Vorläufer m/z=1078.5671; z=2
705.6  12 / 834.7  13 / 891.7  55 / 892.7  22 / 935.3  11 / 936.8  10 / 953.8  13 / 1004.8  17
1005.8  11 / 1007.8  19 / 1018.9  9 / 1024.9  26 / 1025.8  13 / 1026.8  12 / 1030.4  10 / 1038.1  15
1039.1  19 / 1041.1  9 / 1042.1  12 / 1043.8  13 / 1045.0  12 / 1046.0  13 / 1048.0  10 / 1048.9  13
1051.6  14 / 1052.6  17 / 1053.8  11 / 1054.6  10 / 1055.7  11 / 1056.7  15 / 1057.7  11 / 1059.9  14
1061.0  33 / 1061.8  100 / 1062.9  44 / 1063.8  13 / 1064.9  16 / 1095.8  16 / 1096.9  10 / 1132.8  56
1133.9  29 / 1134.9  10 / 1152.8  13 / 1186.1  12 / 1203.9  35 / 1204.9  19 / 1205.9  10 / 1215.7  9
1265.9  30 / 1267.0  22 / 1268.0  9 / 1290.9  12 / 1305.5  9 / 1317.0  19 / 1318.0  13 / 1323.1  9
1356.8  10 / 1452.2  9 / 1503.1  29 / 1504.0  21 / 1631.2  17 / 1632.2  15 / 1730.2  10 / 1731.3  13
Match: NAQIVQGELAAGLGETLASGTR, 0.50 / NAQIVQGEIAAGLGETLASGTR, 0.50
Mass alone cannot separate the I and L versions.
Peak assignments (first sequence): y7 = 705.6 | y8 = 834.7 | y9 = 891.7 | y9 isotope = 892.7 | b9 = 953.8 | y10 = 1004.8 | y10 isotope = 1005.8 | b10-NH3 = 1007.8 | b10 = 1024.9 | b10 isotope = 1025.8 | y11 = 1061.8 | y11 isotope = 1062.9 | b11 = 1095.8 | b11 isotope = 1096.9 | y12 = 1132.8 | y12 isotope = 1133.9 | b12 = 1152.8 | y13 = 1203.9 | y13 isotope = 1204.9 | b13 = 1265.9 | b13 isotope = 1267.0 | y14 = 1317.0 | y14 isotope = 1318.0 | y16 = 1503.1 | y16 isotope = 1504.0 | y17 = 1631.2 | y17 isotope = 1632.2 | y18 = 1730.2 | y18 isotope = 1731.3

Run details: The analysed material came from Selaginella moellendorffii. Sample details: run type: fraction series; material: green tissue; extract: native protein extract, size exclusion chromatography; fraction: SEC fraction 20. Digestion enzyme: trypsin. Instrument = Orbitrap Fusion Lumos. Expect fragment mass errors of up to 0.5 m/z.